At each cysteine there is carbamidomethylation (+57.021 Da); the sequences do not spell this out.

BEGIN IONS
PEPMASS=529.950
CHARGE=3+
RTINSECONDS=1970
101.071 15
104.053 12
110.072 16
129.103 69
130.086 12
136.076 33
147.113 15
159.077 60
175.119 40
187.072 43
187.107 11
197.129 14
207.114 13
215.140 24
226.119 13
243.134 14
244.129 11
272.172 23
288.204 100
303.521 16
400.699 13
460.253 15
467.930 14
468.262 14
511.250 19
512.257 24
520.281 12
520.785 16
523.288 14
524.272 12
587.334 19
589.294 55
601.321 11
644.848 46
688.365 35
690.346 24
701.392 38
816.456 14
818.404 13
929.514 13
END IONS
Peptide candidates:
1) DAIDKTQKVEGDLR: 99%
Molecular formula: C66H114N20O25 | Matched intensity: 56% | Bond coverage: 10 of 13
Peak annotations:
175.119 y1
288.204 y2
460.253 y4
589.294 y5
688.365 y6
816.456 y7
523.288 y9^2
587.334 y10^2
644.848 y11^2
701.392 y12^2
467.930 y12^3
187.072 b2
159.077 a2
524.272 precursor-NH3^3
244.129 int(DK)
101.071 immonium Q
468.262 y12^3 M+1

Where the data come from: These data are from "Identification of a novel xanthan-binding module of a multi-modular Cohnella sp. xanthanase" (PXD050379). The sample analysed here came from Cohnella sp. Experimental condition: strain: 56 VKM B-36720; genome: JAZDQE000000000; material: culture supernatant (secretome); extract: in-gel tryptic digest. Proteolysis: trypsin. Setup: Q Exactive HF, HCD.